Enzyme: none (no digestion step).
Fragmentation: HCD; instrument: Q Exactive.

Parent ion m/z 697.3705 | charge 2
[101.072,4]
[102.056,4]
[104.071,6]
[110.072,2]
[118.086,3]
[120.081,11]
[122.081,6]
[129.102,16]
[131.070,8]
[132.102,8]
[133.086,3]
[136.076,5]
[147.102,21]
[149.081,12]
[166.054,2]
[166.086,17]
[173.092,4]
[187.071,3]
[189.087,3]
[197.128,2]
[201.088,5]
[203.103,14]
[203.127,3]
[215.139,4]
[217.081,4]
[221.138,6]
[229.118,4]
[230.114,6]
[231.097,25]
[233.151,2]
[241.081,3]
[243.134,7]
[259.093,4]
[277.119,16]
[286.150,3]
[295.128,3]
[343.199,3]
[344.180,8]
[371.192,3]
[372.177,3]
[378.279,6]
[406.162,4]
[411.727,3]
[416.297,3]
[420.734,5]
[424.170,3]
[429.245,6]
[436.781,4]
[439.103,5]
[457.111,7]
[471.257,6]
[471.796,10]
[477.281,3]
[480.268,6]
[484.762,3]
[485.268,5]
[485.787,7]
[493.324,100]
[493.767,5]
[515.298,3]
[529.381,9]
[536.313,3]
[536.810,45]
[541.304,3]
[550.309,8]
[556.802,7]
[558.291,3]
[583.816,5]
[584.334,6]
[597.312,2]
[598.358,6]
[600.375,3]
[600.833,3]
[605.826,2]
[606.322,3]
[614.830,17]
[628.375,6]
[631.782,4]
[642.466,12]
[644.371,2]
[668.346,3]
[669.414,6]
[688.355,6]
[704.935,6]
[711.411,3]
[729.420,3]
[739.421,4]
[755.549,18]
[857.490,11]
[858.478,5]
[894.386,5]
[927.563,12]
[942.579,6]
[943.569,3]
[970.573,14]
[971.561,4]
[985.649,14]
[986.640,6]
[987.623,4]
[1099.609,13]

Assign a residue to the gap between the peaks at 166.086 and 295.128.
The step is 129.042; glutamate (E) has residue mass 129.043 and matches it.

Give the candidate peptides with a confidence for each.
REKTITQIEEF
Reliability: 99%

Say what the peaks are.
101.072 = Q immonium; 102.056 = E immonium; 120.081 = F immonium; 166.086 = y1; 277.119 = y2-H2O; 286.150 = b2; 295.128 = y2; 343.199 = ITQ internal; 371.192 = QIE internal; 372.177 = IEE internal; 406.162 = y3-H2O; 420.734 = b7-NH3++; 424.170 = y3; 429.245 = b7++; 485.787 = b8++; 515.298 = b4; 541.304 = b9-H2O++; 550.309 = b9++; 605.826 = b10-H2O++; 606.322 = b10-NH3++; 614.830 = b10++; 628.375 = b5; 711.411 = b6-H2O; 729.420 = b6; 857.490 = b7; 970.573 = b8; 1099.609 = b9

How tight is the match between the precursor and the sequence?
theoretical_mz=697.3697; error=+1.1 ppm.

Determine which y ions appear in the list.
y1, y2 and y3.

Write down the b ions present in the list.
b2, b4, b5, b6, b7, b8, b9 and b10.